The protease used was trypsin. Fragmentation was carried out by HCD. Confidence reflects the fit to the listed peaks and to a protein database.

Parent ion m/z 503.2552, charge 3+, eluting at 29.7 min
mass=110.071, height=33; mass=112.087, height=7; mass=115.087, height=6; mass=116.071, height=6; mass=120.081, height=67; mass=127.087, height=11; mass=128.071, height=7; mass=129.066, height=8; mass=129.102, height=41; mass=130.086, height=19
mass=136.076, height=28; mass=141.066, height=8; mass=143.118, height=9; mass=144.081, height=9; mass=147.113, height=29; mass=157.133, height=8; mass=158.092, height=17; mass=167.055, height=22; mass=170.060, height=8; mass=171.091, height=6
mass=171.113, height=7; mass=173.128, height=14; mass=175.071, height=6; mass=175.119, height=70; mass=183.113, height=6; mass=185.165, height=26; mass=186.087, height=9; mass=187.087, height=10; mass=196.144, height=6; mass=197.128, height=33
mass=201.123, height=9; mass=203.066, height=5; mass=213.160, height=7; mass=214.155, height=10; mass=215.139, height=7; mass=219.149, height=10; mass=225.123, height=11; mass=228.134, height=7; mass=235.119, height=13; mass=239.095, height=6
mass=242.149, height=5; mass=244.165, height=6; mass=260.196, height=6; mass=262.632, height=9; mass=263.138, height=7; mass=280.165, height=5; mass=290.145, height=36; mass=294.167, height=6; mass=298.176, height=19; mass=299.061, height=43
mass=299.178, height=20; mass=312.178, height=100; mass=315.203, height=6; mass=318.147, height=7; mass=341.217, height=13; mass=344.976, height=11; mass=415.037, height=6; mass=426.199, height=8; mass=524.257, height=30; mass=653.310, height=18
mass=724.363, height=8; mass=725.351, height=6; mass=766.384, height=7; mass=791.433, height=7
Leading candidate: QLDSINALEPDHR
Probability correct: 99%
Mods: none
Chemical formula: C63H102N20O23
Monoisotopic mass: 1506.7427 Da
Precursor mass error: +0.7 ppm
Cleavage: one end was not made by the enzyme
Residues the ladder does not order: Q1-L2, D3-A7, L8-E9, P10-D11
Labelled peaks:
imm. H: 110.071
imm. R-NH3: 112.087
y1-NH3: 158.092
y1: 175.119
a2: 214.155
b2-NH3: 225.123
b2: 242.149
y4++: 262.632
y2-H2O: 294.167
y2: 312.178
y5-H2O++: 318.147
b4-H2O: 426.199
y4: 524.257
b7-H2O: 724.363
b7-NH3: 725.351
y6: 766.384